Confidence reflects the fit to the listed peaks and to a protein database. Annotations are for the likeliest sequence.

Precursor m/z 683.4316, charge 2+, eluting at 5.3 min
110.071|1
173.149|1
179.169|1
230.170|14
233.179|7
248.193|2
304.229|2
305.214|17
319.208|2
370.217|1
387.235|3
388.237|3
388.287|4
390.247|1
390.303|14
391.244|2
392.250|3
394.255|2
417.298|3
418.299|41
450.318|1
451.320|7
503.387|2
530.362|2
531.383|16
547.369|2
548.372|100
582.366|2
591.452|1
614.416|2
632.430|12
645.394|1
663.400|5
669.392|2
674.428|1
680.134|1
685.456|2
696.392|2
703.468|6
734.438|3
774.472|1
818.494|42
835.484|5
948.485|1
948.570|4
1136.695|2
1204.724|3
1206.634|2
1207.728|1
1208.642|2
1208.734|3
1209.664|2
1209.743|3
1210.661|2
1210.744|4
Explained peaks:
| m/z | ion |
|---|---|
| 305.214 | intact tag |
| 390.303 | a1 |
| 418.299 | b1 |
| 451.320 | y1 |
| 503.387 | a2 |
| 530.362 | y2-18 |
| 531.383 | b2 |
| 548.372 | y2 |
| 614.416 | b3-18 |
| 632.430 | b3 |
| 645.394 | y3-18 |
| 663.400 | y3 |
| 674.428 | precursor-18^2+ |
| 685.456 | b4-18 |
| 703.468 | b4 |
| 734.438 | y4 |
| 818.494 | b5 |
| 835.484 | y5 |
| 948.570 | y6 |
Call: [TMTpro]-LLTADPK[TMTpro]
Assignment confidence: 50%
Alternative assignments: [TMTpro]-IITADPK[TMTpro], 50%
Mass alone cannot separate the I and L versions.

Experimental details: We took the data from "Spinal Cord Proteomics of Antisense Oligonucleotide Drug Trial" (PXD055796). Sample species: Homo sapiens. Protease used: trypsin. The peptide ions were fragmented by HCD; the mass spectrometer was Orbitrap Astral.